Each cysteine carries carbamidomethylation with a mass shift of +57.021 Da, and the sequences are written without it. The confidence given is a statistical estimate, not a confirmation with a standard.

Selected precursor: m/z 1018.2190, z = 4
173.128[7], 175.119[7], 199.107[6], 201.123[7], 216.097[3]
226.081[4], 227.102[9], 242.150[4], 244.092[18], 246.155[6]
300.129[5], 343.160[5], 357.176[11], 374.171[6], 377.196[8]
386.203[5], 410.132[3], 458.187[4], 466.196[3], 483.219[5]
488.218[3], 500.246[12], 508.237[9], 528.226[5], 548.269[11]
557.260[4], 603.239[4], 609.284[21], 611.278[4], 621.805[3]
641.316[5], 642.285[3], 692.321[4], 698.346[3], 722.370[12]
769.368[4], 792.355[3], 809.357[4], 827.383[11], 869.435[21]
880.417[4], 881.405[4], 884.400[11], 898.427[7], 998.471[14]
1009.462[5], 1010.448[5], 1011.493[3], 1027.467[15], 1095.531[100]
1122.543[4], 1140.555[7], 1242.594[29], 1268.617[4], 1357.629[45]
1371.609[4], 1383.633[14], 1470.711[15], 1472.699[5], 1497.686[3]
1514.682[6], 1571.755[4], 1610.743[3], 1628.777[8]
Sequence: SLGQNPTEAELQDMINEVDADGNGTIDFPEFLTMMAR - 0.99
Modifications: none
Chemical formula: C172H269N45O63S3
Theoretical neutral mass: 4068.8391 Da
Intensity explained: 89%
Bond coverage: 25 of 36
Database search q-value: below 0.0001
Protein: Calmodulin-1 (CALM1, P0DP23)
Species: Homo sapiens
Measured neutral mass: 4068.847 Da
Fragment assignments: {"y1": 175.119, "y2": 246.155, "y3": 377.196, "y4": 508.237, "y5": 609.284, "y6": 722.370, "y7": 869.435, "y8": 998.471, "y9": 1095.531, "y9²⁺": 548.269, "y10": 1242.594, "y10²⁺": 621.805, "y11": 1357.629, "y12": 1470.711, "y13": 1571.755, "y14": 1628.777, "b2": 201.123, "b4": 386.203, "b5": 500.246, "b7": 698.346, "b8": 827.383, "b9": 898.427, "b10": 1027.467, "b11": 1140.555, "b12": 1268.617, "b13": 1383.633, "b14": 1514.682, "b5-NH3": 483.219, "b9-H2O": 880.417, "b9-NH3": 881.405, "b10-H2O": 1009.462, "b10-NH3": 1010.448, "b11-H2O": 1122.543, "b15-NH3": 1610.743, "a2": 173.128, "PT internal": 199.107, "QD-CO internal": 216.097, "PE internal": 227.102, "LQ internal": 242.150, "QD internal": 244.092, "GQN internal": 300.129, "NEV internal": 343.160, "LQD internal": 357.176, "FPE internal": 374.171, "NEVD internal": 458.187, "LQDM internal": 488.218, "PTEAE internal": 528.226, "PTEAEL internal": 641.316}

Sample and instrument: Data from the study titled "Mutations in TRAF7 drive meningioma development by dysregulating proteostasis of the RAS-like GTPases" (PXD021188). Source organism: Homo sapiens. The sample: material: primary meningeal cells; extract: tryptic digest, total proteome. The protease here was trypsin. The peptides were measured on Q Exactive HF.